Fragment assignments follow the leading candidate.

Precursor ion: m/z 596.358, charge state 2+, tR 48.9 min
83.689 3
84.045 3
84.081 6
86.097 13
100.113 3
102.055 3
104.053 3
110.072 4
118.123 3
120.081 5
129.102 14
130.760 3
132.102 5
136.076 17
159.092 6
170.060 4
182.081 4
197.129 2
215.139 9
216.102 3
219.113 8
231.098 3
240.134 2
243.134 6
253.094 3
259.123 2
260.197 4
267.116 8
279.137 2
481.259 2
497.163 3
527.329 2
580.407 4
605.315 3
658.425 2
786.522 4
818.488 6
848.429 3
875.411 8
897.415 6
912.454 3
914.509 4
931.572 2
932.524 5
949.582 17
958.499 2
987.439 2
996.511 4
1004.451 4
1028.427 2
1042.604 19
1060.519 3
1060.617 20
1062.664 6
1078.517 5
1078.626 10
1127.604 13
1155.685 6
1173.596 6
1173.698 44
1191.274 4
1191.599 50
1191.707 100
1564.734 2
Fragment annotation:
y1 +L 132.10
y2 +K 260.20
y5 +RLE 658.43
y6 +K 786.52
y7 +Y 949.58
y8 +L 1062.66
b2 +EL 243.13
b7 932.52
b8 +K 1060.62
y7-H2O 931.57
b7-H2O 914.51
b8-H2O 1042.60
a1 102.06
a2 215.14
precursor 1191.71
internal KRLE 527.33
immonium E-H2O 84.05
immonium K-NH3 84.08
immonium L/I 86.10
immonium Y 136.08
Assignment: ELYKRLEKL [very high, 99%]
Formula: C55H94N14O15; Bond coverage: 6 of 8; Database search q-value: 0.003; Source protein: Eukaryotic translation initiation factor 4 gamma 3 (EIF4G3, O43432); Residues: 1425-1433; Organism: Homo sapiens

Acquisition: Organism: Homo sapiens. Sample conditions: material: lung tumor tissue; clinical group: non-small cell lung carcinoma; extract: MHC class I immunoprecipitation (W6/32), eluted peptides. The experiment did not involve protease digestion of the sample. The mass spectrometer used for acquisition was orbitrap.